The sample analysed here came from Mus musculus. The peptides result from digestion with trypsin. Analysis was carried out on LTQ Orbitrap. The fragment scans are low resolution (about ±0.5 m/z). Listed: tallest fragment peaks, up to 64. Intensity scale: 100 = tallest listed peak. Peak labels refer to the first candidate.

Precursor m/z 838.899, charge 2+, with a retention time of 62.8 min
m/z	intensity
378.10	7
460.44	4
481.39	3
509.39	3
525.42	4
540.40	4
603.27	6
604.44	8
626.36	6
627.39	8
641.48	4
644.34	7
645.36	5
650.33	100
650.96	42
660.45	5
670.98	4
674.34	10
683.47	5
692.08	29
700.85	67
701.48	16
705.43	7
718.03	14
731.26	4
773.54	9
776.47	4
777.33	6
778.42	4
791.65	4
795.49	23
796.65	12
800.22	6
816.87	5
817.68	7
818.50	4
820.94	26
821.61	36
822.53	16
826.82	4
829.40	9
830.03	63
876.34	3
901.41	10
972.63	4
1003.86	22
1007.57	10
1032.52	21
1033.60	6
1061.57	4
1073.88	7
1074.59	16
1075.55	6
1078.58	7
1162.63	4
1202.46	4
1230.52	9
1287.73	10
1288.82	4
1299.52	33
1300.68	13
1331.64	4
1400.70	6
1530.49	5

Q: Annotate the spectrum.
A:
m/z 525.42: y4
m/z 626.36: y5 +T
m/z 773.54: y6 +F
m/z 901.41: y7 +Q
m/z 1032.52: y8 +M
m/z 1202.46: y10 +GI
m/z 1299.52: y11 +P
m/z 650.33: y11^2
m/z 1400.70: y12 +T
m/z 700.85: y12^2
m/z 378.10: b3 +FET
m/z 776.47: b7
m/z 692.08: y12-H2O^2
m/z 627.39: b6-H2O
m/z 876.34: a8
m/z 830.03: precursor-H2O^2
m/z 1300.68: y11 13C

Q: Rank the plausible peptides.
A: FETPGIMQFTNEEK(+6) (prob. 99%)